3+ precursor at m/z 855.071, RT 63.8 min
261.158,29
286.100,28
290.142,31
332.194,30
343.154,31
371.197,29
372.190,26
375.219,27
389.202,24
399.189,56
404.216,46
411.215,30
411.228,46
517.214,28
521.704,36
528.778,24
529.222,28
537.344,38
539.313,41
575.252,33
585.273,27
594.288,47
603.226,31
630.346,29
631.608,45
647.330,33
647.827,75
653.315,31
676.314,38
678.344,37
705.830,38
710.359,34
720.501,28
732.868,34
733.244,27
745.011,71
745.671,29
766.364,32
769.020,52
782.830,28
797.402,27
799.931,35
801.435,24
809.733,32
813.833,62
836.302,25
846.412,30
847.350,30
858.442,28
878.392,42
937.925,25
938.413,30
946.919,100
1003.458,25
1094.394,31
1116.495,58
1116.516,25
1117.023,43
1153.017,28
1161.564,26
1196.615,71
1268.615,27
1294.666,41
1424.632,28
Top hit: FLAPELPAVAEFSTSETMGHSADR
Chance of being right: 0.75
Neutral mass: 2562.191 Da
Annotated peaks:
- 261.158: b2
- 290.142: y2
- 332.194: b3
- 585.273: y5
- 938.413: y18-NH3++
- 946.919: y18++
- 1003.458: y19++
- 1116.516: y21++
- 1117.023: y21++ isotope

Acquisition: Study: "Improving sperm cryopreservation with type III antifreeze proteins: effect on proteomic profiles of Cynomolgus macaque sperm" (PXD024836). Sample details: organism: Macaca fascicularis; material: sperm. Digest: trypsin. The measurements were made on timsTOF Pro.